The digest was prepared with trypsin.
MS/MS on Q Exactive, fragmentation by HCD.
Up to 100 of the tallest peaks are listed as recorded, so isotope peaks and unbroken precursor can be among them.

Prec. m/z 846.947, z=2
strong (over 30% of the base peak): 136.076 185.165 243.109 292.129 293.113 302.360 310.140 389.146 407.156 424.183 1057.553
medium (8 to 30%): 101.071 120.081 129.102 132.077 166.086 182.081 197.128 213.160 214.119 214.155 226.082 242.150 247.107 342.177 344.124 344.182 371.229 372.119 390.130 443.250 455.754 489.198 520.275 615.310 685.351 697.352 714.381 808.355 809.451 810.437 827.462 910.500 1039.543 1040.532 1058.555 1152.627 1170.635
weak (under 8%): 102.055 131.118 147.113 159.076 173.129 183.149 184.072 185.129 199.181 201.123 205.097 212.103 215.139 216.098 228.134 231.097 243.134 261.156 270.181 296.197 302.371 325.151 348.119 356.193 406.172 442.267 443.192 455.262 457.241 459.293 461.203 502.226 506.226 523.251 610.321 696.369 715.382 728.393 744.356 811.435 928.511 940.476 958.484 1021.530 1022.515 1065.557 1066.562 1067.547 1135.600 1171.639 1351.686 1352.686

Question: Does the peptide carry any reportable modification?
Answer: The answer is no.

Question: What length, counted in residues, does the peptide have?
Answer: 15 residues.

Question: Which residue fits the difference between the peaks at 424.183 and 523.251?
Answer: The spacing of 99.068 matches valine (V), whose residue mass is 99.068.

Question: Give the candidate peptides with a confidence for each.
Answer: VLGTTNQITELVNQY - very strong, 99%

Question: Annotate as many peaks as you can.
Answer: Q immonium = 101.071 | E immonium = 102.055 | Y immonium = 136.076 | y1 = 182.081 | a2 = 185.165 | b2 = 213.160 | b3 = 270.181 | y2-18 = 292.129 | y2-17 = 293.113 | y2 = 310.140 | internal VNQ = 342.177 | internal ITE = 344.182 | internal NQI = 356.193 | b4 = 371.229 | y3-18 = 406.172 | y3-17 = 407.156 | y3 = 424.183 | internal TELV = 443.250 | internal LVNQ = 455.262 | internal TNQI = 457.241 | y4-17 = 506.226 | y4 = 523.251 | b7-18 = 696.369 | b7-17 = 697.352 | b7 = 714.381 | b7 isotope = 715.382 | b8-18 = 809.451 | b8-17 = 810.437 | b8-17 isotope = 811.435 | b8 = 827.462 | b9-18 = 910.500 | b9 = 928.511 | b10-18 = 1039.543 | b10-17 = 1040.532 | b10 = 1057.553 | b10 isotope = 1058.555 | b11-18 = 1152.627 | b11 = 1170.635 | b11 isotope = 1171.639

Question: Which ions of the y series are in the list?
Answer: y1, y2, y3 and y4.